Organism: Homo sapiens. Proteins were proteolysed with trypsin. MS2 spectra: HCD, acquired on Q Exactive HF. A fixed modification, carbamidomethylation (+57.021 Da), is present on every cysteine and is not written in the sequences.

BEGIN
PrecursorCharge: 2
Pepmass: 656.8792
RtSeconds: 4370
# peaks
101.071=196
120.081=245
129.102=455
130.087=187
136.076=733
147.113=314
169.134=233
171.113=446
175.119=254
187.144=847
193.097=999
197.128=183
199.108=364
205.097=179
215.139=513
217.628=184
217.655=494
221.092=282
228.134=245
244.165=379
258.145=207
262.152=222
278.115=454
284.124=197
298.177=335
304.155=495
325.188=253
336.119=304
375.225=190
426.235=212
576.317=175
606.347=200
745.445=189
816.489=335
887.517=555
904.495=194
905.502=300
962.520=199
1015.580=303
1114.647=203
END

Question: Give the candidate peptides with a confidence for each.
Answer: TPVQAAAVSIVEK (firm)

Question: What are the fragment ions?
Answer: y1 = 147.113, y3 = 375.225, y7 = 745.445, y8 = 816.489, y9 = 887.517, y10 = 1015.580, y11 = 1114.647, y12²⁺ = 606.347, b2 = 199.108, b3 = 298.177, b4 = 426.235, y1-H2O = 129.102, y1-NH3 = 130.087, y2-H2O = 258.145, a2 = 171.113, int PVQ = 325.188, imm(Q) = 101.071

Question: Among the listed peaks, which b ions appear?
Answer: b2, b3 and b4.

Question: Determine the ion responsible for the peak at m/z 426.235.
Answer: m/z 426.235 represents b4, namely the first 4 residues (TPVQ), charge 1+.